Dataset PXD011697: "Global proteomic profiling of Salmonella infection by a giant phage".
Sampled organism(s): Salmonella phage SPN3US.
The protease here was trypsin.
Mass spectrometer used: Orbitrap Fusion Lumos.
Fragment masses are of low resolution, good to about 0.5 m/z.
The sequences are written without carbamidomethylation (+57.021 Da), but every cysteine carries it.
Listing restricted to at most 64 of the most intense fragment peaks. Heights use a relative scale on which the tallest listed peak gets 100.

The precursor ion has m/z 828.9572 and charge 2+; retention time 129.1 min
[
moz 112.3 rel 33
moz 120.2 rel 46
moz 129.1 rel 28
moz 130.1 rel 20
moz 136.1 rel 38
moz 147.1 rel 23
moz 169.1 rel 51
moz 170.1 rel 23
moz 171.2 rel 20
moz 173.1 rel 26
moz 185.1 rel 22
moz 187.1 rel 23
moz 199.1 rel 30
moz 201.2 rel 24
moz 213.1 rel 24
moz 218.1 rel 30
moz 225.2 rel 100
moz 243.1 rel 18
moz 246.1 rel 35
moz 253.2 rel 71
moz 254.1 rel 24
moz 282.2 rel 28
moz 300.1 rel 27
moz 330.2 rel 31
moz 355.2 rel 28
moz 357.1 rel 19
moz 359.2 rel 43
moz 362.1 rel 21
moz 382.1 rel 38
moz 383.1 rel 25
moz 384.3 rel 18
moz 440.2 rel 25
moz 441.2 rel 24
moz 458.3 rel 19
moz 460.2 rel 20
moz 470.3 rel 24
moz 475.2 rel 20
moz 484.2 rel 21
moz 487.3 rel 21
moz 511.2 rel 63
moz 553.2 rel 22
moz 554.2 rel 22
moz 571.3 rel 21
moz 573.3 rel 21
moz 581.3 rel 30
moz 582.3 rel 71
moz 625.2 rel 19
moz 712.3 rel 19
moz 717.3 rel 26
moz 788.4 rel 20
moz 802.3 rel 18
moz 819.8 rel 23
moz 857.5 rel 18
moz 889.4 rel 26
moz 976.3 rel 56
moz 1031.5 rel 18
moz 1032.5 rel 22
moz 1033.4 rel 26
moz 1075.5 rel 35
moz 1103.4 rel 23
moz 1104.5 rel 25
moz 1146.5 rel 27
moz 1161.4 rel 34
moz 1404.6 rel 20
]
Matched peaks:
147.1 y1
362.1 y4
475.2 y5
717.3 y7
788.4 y8
889.4 y9
976.3 y10
1075.5 y11
1146.5 y12
1404.6 y14
253.2 b2
382.1 b3
511.2 b4
582.3 b5
129.1 y1-H2O
187.1 y2-NH3
458.3 y5-NH3
225.2 a2
554.2 a5
819.8 parent-H2O 2+
Interpretation: [+26.0157]-ILEEAVSTALELASGK
Est. probability: 90%
Also possible: none
Mods: an acetaldehyde adduct on the N-terminus | Calculated mass: 1655.8982 Da | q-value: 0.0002 | Measured neutral mass: 1655.900 Da | Order taken from the database: I1-L2, L10-E11, A13-G15